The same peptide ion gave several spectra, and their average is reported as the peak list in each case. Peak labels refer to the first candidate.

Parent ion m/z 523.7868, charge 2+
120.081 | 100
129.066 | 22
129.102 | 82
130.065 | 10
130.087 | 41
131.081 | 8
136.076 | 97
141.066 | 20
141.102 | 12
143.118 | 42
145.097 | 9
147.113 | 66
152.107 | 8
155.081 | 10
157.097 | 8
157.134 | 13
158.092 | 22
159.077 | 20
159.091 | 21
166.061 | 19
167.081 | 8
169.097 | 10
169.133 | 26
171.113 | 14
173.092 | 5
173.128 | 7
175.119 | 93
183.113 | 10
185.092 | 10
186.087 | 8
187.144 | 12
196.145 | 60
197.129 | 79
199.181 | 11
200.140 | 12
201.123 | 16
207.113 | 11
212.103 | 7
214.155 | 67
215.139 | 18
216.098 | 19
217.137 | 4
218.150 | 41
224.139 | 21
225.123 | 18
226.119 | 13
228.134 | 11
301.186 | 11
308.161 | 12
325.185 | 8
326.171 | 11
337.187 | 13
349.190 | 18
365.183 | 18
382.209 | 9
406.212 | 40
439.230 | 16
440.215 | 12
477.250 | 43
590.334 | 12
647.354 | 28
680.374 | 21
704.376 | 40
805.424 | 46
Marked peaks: {"y1": 147.113, "y2": 218.150, "y3": 349.190, "y4": 406.212, "y5": 477.250, "y6": 590.334, "y7": 647.354, "y8": 704.376, "y9": 805.424, "y1-H2O": 129.102, "y1-NH3": 130.087, "y2-H2O": 200.140, "y2-NH3": 201.123, "b2-H2O": 224.139, "b2-NH3": 225.123, "b3-H2O": 325.185, "b3-NH3": 326.171, "b4-H2O": 382.209, "b5-H2O": 439.230, "b5-NH3": 440.215, "b8-H2O": 680.374, "a2": 214.155, "int(TGG)": 216.098, "int(GGL)": 228.134}
Top hit: QLTGGLAGMAK
Chance of being right: 99%
Mods: none
Theoretical neutral mass: 1045.5590 Da
Bond coverage: 9 of 10
From protein: Dihydrolipoyl dehydrogenase (lpdA, P0A9P0)
Location: 96-106
Species: Escherichia coli
Order not fixed by the main ion series: Q1-L2

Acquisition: The sample material stems from Escherichia coli. Fragmentation: HCD.